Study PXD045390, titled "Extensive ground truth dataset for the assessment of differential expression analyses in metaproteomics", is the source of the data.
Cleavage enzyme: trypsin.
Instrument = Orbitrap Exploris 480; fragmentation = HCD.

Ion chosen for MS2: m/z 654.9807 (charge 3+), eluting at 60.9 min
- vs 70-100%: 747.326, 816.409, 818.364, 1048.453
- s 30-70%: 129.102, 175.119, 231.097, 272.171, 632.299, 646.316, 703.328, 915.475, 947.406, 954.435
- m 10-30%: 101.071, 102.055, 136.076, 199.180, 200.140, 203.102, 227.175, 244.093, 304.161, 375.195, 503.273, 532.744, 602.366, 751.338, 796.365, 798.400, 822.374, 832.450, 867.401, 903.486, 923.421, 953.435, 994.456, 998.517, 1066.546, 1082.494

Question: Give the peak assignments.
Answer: 175.119 y1 +R, 304.161 y2 +E, 375.195 y3 +A, 632.299 y5 +EQ, 747.326 y6 +D, 818.364 y7 +A, 947.406 y8 +E, 1048.453 y9 +T, 200.140 b2 +AK, 703.328 b7, 816.409 b8 +L, 915.475 b9 +V, 798.400 b8-18, 998.517 b10-18, 203.102 TE-28 internal, 231.097 TE internal, 101.071 immonium Q, 102.055 immonium E

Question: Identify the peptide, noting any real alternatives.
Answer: AKSEATDLVTEADEQAER (prob. 99%)

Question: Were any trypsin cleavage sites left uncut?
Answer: Yes; the enzyme missed 1, after K2.

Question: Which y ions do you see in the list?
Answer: y1, y2, y3, y5, y6, y7, y8 and y9.

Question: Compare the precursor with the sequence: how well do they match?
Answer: By calculation the m/z is 654.9799, which means an error of +1.3 ppm.